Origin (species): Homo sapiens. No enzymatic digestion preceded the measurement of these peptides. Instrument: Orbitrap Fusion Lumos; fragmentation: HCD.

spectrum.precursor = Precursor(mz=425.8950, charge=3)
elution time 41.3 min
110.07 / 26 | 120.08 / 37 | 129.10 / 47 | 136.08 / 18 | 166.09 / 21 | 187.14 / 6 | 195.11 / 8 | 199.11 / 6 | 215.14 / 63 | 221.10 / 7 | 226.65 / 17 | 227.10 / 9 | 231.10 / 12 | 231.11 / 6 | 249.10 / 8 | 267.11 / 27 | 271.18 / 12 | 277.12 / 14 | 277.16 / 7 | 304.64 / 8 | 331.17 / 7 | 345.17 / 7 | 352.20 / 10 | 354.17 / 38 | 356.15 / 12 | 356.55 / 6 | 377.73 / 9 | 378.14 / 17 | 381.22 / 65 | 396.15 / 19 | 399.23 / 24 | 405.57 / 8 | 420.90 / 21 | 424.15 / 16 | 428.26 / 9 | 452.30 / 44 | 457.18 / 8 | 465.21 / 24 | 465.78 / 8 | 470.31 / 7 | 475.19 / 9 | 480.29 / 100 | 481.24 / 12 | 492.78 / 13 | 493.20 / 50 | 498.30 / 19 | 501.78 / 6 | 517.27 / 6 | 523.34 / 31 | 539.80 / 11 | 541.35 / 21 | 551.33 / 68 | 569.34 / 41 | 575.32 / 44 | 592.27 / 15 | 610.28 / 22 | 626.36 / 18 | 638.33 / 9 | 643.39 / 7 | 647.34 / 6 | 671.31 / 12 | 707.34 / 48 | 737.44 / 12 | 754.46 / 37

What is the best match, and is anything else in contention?
ELRVAPEEHPV, probability 99%

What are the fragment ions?
ion	m/z
y2	215.14
y3	352.20
y4	481.24
y5	610.28
y6	707.34
y6^2	354.17
y9^2	517.27
b3	399.23
b4	498.30
b5	569.34
y5-18	592.27
y6-18^2	345.17
b3-18	381.22
b4-18	480.29
b5-18	551.33
a4	470.31
a5	541.35
int(PE-28)	199.11
int(PE)	227.10
int(EH-18)	249.10
int(EH)	267.11
int(PEE)	356.15
int(EEH-18)	378.14
int(EEH)	396.15
int(PEEH)	493.20
Imm-H	110.07

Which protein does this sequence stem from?
Actin, cytoplasmic 2 (ACTG1, P63261), residues 93 to 103; the same sequence is also encoded elsewhere (other genes: 2).